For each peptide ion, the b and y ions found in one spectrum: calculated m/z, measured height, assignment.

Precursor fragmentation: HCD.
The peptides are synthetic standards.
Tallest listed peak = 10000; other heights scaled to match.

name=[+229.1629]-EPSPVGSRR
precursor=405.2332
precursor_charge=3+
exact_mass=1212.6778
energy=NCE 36
Ion m/z    RA         assignment
166.114    300        y2²⁺
175.119    10000      y1
331.220    1600       y2
336.201    2200       y6²⁺
359.213    5801       b1
379.717    800        y7²⁺
418.252    800        y3
428.243    3601       y8²⁺
456.266    1400       b2
475.274    2100       y4
520.290    600        b8²⁺
543.298    8901       b3
574.342    800        y5
671.395    700        y6
758.427    400        y7
855.480    500        y8

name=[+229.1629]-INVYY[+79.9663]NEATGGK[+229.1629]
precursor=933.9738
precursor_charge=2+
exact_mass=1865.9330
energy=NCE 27
Ion m/z    RA         assignment
343.254    10000      b1
376.276    3301       y1
433.297    2700       y2
457.297    5498       b2
490.319    5298       y3
556.366    7202       b3
591.366    3999       y4
662.403    4099       y5
719.429    3201       b4
762.850    500        y11²⁺
791.446    1100       y6
905.489    3301       y7
962.459    1801       b5
1076.502   800        b6
1148.519   1801       y8
1205.544   1801       b7
1276.581   1600       b8
1311.582   3201       y9
1377.629   900        b9
1410.650   1700       y10
1491.672   900        b11
1524.693   3101       y11

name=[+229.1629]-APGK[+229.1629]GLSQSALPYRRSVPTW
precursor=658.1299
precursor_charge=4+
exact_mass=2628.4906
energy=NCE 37
Ion m/z    RA         assignment
205.097    2856       y1
301.207    10000      b1
306.145    1428       y2
403.198    4285       y3
406.773    1428       b4²⁺
435.284    4285       b5²⁺
491.826    4285       b6²⁺
535.342    4285       b7²⁺
599.371    2856       b8²⁺
642.887    5713       b9²⁺
678.406    8569       b10²⁺
734.948    2856       b11²⁺
777.104    8569       y19³⁺

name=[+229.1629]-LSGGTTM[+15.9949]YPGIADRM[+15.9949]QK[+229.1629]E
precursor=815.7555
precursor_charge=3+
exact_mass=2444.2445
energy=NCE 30
Ion m/z    RA         assignment
343.254    6665       b1
430.286    3333       b2
468.760    10000      y5²⁺
695.372    3333       y10²⁺

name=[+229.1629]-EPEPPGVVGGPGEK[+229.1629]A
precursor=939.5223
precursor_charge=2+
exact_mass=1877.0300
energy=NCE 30
Ion m/z    RA         assignment
359.213    8101       b1
447.313    1200       y2
456.266    400        b2
585.308    7998       b3
598.845    300        y11²⁺
647.372    10000      y12²⁺
682.361    600        b4
730.430    1300       y5
760.420    2500       y14²⁺
787.451    800        y6
836.435    400        b6
844.473    2800       y7
894.998    1600       b14²⁺
935.504    1200       b7
943.541    1899       y8
1034.572   1100       b8
1091.593   400        b9
1099.631   400        y10
1148.615   400        b10
1196.684   1100       y11
1293.736   6001       y12
1431.732   200        b13
1519.832   2500       y14

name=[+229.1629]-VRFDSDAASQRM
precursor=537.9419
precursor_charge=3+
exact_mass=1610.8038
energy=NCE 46
Ion m/z    RA         assignment
150.058    800        y1
243.174    2800       b2²⁺
306.159    400        y2
316.708    300        b3²⁺
329.239    1801       b1
374.221    7202       b4²⁺
417.737    600        b5²⁺
434.218    600        y3
475.251    10000      b6²⁺
485.340    100        b2
510.769    3101       b7²⁺
521.250    2100       y4
546.288    1899       b8²⁺
589.804    700        b9²⁺
592.287    2000       y5
653.833    400        b10²⁺
663.324    3701       y6
747.435    100        b4
778.351    500        y7
834.467    100        b5
865.383    1000       y8
949.494    800        b6
980.410    100        y9
1020.531   300        b7
1127.479   200        y10

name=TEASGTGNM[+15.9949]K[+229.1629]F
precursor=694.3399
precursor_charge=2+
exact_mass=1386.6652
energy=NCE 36
Ion m/z    RA         assignment
166.086    300        y1
231.098    10000      b2
302.135    2600       b3
389.167    300        b4
446.188    200        b5
471.749    400        y6²⁺
523.344    6099       y2
543.776    200        y8²⁺
670.380    2400       y3
784.422    1700       y4
841.444    4099       y5
942.492    1500       y6
999.513    2300       y7
1086.545   1801       y8
1157.582   1300       y9

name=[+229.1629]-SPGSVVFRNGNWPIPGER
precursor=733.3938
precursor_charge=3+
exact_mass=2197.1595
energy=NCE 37
Ion m/z    RA         assignment
175.119    10000      y1
229.622    200        y4²⁺
304.162    500        y2
317.202    6802       b1
361.183    500        y3
458.236    7500       y4
471.276    500        b3
530.311    1700       b8²⁺
558.308    2300       b4
571.320    700        y5
587.333    500        b9²⁺
615.843    200        b10²⁺
648.334    400        y11²⁺
657.377    3799       b5
668.373    6299       y6
672.865    3701       b11²⁺
721.868    300        y12²⁺
756.445    3301       b6
765.904    3301       b12²⁺
771.402    400        y13²⁺
814.431    2100       b13²⁺
820.936    200        y14²⁺
854.452    1500       y7
864.452    500        y15²⁺
870.973    2300       b14²⁺
892.963    1100       y16²⁺
903.514    800        b7
941.490    4900       y17²⁺
948.010    200        b16²⁺
968.495    400        y8
1012.531   2000       b17²⁺
1025.516   1000       y9
1139.559   1100       y10